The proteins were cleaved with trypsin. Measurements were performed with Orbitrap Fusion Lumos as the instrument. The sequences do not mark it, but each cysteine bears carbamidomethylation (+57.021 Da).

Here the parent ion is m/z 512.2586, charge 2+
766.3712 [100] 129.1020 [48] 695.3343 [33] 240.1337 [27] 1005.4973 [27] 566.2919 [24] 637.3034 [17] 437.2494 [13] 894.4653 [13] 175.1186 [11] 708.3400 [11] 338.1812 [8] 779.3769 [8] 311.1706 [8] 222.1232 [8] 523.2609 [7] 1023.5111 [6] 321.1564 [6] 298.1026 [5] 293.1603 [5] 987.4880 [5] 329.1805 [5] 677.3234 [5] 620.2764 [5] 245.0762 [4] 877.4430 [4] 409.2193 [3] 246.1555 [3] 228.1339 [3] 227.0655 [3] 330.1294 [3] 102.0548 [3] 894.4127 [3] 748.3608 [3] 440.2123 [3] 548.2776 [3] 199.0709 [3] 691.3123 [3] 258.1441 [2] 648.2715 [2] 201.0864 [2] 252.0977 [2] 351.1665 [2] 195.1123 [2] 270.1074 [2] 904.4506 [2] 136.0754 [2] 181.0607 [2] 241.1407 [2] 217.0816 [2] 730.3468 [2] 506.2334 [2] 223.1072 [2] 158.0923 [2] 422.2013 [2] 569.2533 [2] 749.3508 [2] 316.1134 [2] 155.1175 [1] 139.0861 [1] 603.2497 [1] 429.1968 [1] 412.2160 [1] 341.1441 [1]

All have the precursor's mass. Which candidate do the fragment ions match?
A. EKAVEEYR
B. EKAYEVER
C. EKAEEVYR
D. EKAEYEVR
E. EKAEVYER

EKAEEVYR (C). Matched b and y fragment ions: 7 for A, 6 for B, 9 for C, 7 for D and 7 for E.

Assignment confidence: confident
Marked peaks:
175.12  y1+
338.18  y2+
437.25  y3+
566.29  y4+
695.33  y5+
766.37  y6+
894.47  y7+
258.14  b2+
329.18  b3+
158.09  y1-NH3+
321.16  y2-NH3+
548.28  y4-H2O+
677.32  y5-H2O+
748.36  y6-H2O+
749.35  y6-NH3+
877.44  y7-NH3+
240.13  b2-H2O+
311.17  b3-H2O+
440.21  b4-H2O+
569.25  b5-H2O+
102.05  a1+
1023.51  prec+
201.09  int. AE
330.13  int. AEE
429.20  int. AEEV
136.08  immonium Y